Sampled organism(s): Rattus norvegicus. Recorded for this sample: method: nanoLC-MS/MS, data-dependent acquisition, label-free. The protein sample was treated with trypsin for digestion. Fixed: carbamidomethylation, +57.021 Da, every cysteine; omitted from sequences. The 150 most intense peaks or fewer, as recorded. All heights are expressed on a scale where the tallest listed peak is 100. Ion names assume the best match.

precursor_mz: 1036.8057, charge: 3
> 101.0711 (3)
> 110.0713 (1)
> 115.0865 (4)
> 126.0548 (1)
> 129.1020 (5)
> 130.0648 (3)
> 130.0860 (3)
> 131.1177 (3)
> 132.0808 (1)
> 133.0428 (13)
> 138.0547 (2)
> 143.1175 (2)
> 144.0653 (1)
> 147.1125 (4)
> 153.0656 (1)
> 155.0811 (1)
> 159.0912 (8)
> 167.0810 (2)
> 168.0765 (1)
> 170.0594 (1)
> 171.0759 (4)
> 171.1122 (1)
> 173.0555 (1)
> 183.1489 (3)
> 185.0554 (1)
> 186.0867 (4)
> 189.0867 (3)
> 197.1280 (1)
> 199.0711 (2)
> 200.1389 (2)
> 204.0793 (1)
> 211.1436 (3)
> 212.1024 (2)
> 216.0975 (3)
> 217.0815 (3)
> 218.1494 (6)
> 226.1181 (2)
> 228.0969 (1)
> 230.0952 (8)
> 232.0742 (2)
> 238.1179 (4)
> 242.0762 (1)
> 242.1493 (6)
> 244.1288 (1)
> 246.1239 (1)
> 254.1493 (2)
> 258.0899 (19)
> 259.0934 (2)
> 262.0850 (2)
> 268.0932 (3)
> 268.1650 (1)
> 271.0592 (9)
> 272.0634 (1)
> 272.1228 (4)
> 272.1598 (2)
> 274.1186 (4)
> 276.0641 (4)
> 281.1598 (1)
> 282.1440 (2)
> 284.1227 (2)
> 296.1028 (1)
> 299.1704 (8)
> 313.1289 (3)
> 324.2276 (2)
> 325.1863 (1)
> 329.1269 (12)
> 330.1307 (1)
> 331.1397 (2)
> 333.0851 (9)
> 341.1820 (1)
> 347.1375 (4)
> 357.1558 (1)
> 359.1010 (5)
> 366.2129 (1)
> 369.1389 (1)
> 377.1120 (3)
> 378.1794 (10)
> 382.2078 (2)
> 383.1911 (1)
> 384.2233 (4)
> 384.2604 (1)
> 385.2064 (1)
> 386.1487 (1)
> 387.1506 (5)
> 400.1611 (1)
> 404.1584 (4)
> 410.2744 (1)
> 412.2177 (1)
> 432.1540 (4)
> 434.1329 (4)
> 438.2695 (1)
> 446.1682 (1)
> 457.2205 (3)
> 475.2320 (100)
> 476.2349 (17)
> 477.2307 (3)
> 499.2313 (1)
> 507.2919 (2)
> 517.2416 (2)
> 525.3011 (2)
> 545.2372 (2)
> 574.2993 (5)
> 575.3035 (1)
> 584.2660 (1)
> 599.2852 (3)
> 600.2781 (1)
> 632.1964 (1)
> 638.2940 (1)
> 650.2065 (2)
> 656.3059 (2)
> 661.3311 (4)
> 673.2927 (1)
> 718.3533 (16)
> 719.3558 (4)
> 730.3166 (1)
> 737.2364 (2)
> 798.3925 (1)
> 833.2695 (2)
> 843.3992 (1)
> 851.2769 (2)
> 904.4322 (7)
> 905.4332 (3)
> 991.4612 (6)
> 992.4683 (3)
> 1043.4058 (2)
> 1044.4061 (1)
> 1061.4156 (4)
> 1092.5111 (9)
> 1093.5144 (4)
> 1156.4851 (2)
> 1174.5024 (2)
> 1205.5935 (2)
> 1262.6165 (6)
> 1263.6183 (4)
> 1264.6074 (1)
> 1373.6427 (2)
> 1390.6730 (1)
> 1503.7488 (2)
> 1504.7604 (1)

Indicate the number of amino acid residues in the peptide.
The peptide has 30 residues.

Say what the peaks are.
ion	m/z
y1	147.1125
y2	218.1494
y3	378.1794
y4	475.2320
y4++	238.1179
y5	574.2993
y6	661.3311
y7	718.3533
y8	904.4322
y9	991.4612
y10	1092.5111
y11	1205.5935
y12	1262.6165
y13	1390.6730
y14	1503.7488
b2	217.0815
b3	377.1120
b6	650.2065
b7	737.2364
b9	851.2769
b11	1061.4156
b12	1174.5024
y1-H2O	129.1020
y1-NH3	130.0860
y2-H2O	200.1389
y4-H2O	457.2205
y13-NH3	1373.6427
b2-H2O	199.0711
b3-H2O	359.1010
b6-H2O	632.1964
b9-H2O	833.2695
b11-H2O	1043.4058
b12-H2O	1156.4851
a2	189.0867
internal GI-CO	143.1175
internal GP	155.0811
internal GI	171.1122
internal GD	173.0555
internal PL-CO	183.1489
internal QG	186.0867
internal VP	197.1280
internal CA-CO	204.0793
internal PL	211.1436
internal GGP	212.1024
internal GSV-H2O	226.1181
internal PC-CO	230.0952
internal CA	232.0742
internal LQ	242.1493
internal GSV	244.1288
internal LC-CO	246.1239
internal GIT-H2O	254.1493
internal PC	258.0899
internal TC	262.0850
internal GPL	268.1650
internal DGV	272.1228
internal GIT	272.1598
internal LC	274.1186
internal CD	276.0641
internal LQG	299.1704
internal SWG-H2O	313.1289
internal PLL	324.2276
internal GGPL	325.1863
internal PCA	329.1269
internal SWG	331.1397
internal CDG	333.0851
internal GSVP	341.1820
internal VPC	357.1558
internal DGVL	385.2064
internal CDGV	432.1540
internal CTGD	434.1329
internal LCDG	446.1682
internal PLLCD	599.2852
internal PLLCDG	656.3059
immonium Q	101.0711
immonium C(cam)	133.0428
immonium W	159.0912
internal PC 13C	259.0934
internal PCA 13C	330.1307
y4 13C	476.2349
y5 13C	575.3035
y7 13C	719.3558
y8 13C	905.4332
y9 13C	992.4683
b11-H2O 13C	1044.4061
y10 13C	1093.5144
y12 13C	1263.6183
y14 13C	1504.7604

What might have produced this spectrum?
DTCTGDSGGPLLCDGVLQGITSWGSVPCAK (prob. 0.99)

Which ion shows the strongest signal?
m/z 475.2320 is identified as y4, representing the last 4 residues (PCAK), charge 1+.

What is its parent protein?
Glandular kallikrein-7, submandibular/renal (Klk7, P36373), residues 207 to 236; the same sequence is also encoded elsewhere (other genes: 1).

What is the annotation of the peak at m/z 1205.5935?
The ion observed at m/z 1205.5935 is y11. It represents the last 11 residues (ITSWGSVPCAK), charge 1+.